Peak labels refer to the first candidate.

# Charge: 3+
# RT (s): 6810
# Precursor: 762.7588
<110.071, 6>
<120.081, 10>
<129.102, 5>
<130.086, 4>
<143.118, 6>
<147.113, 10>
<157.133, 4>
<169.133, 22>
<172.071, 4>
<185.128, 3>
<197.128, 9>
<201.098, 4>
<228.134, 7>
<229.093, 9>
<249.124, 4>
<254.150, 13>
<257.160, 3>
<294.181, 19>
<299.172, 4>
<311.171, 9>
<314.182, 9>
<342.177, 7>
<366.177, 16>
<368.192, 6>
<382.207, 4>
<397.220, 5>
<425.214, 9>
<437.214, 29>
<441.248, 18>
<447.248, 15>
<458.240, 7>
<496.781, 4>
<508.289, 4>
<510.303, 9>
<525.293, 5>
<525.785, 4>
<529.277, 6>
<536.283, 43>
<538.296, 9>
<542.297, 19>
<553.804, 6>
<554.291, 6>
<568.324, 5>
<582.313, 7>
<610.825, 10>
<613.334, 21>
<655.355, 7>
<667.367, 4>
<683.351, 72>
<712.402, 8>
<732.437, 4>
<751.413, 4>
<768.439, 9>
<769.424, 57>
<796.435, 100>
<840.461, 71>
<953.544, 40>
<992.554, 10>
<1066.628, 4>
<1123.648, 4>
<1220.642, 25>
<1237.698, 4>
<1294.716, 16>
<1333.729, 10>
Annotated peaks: y1 at 147.113 | y2 at 294.181 | y3 at 441.248 | y4 at 542.297 | y5 at 613.334 | y6 at 712.402 | y7 at 769.424 | y8 at 840.461 | y9 at 953.544 | y10 at 1066.628 | y11 at 1123.648 | y13 at 1237.698 | y14 at 1294.716 | b3 at 366.177 | b4 at 437.214 | b5 at 536.283 | b6 at 683.351 | b6 2+ at 342.177 | b7 at 796.435 | b8 2+ at 447.248 | b9 at 992.554 | b9 2+ at 496.781 | b10 2+ at 525.293 | b11 2+ at 553.804 | b12 2+ at 582.313 | b13 at 1220.642 | b13 2+ at 610.825 | b14 at 1333.729 | b14 2+ at 667.367 | y1-H2O at 129.102 | y1-NH3 at 130.086 | y7-H2O at 751.413 | a5 at 508.289 | a6 at 655.355 | a7 at 768.439 | internal-IA-CO at 157.133 | internal-PV-CO at 169.133 | internal-GGG at 172.071 | internal-IA at 185.128 | internal-PV at 197.128 | internal-GGL at 228.134 | internal-GGGG at 229.093 | internal-TF at 249.124 | internal-PVG at 254.150 | internal-AGVA at 299.172 | internal-PVGG at 311.171 | internal-PVGGG at 368.192 | internal-PVGGGG at 425.214 | immonium H at 110.071 | immonium F at 120.081
Sequence: DIHAVFIPVGGGGLIAGVATFFK
ID confidence: 99%
Modified residues: none | Chemical formula: C110H168N26O27 | Calculated mass: 2285.2572 Da | Matched intensity: 91% | Protein: Threonine dehydratase 2 biosynthetic, chloroplastic (TD2, P25306) | Position in protein: 260-282 | Observed mass: 2285.255 Da | Residues the ladder does not order: D1-H3

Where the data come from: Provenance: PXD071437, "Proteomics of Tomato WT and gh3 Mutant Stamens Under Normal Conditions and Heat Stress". The sample material stems from Solanum lycopersicum. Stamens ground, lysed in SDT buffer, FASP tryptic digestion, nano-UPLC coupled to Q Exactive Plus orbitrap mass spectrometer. Sample details: strain: Micro-Tom; material: stamens from 10 mm floral buds. Cleaved with trypsin.